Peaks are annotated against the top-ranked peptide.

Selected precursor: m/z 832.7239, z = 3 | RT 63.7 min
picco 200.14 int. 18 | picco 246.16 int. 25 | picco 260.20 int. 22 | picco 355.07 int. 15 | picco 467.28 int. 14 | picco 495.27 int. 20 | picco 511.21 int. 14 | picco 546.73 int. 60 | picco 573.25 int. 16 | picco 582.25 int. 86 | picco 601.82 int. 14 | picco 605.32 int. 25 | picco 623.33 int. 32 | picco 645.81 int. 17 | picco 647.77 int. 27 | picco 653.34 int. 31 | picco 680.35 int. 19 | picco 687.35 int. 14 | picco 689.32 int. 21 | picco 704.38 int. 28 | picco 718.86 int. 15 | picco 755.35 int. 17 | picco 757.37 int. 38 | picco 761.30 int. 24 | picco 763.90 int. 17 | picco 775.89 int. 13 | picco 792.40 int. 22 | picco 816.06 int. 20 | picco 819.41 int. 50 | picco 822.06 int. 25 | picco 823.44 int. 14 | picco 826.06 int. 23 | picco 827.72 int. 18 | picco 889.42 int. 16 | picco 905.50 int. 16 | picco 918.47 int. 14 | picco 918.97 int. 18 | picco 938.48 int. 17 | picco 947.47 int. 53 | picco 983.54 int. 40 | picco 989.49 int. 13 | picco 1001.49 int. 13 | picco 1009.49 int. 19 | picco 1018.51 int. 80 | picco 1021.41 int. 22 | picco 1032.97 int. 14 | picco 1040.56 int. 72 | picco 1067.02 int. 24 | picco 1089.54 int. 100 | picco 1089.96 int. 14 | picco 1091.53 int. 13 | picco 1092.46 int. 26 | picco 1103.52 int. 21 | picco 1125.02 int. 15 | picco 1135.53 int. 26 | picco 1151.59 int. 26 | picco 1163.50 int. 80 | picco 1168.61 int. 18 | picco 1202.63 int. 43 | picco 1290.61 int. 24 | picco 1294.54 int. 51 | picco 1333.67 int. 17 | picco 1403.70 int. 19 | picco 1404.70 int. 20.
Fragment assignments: {"b9++": 511.21, "b10++": 546.73, "b11-H2O++": 573.25, "b11++": 582.25, "y11++": 601.82, "y5": 605.32, "b12++": 647.77, "b7": 761.30, "y7": 819.41, "y8": 947.47, "y9": 1018.51, "y10": 1089.54, "b10": 1092.46, "b11": 1163.50, "y11": 1202.63, "b12": 1294.54, "y12": 1333.67, "y13": 1404.70}
Plausible peptides: {"ADRDESSPYAAMLAAQDVAQRCK": "high, 99%"}
Chemical formula: C102H166N32O37S2
Theoretical neutral mass: 2495.1533 Da
Precursor error: -1.4 ppm
Matched intensity: 45%
Bond coverage: 10 of 22
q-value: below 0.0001
From protein: Small ribosomal subunit protein uS11 (Rps14, P62264)
Organism: Mus musculus
Observed mass: 2495.150 Da

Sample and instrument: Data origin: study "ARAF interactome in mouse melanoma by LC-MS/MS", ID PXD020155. The sample derives from Mus musculus. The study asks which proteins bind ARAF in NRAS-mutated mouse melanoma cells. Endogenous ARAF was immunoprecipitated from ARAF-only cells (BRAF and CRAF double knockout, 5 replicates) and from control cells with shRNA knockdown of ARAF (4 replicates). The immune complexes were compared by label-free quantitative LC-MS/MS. Cleaved with trypsin. Precursors were fragmented using HCD; instrument: Q Exactive HF-X.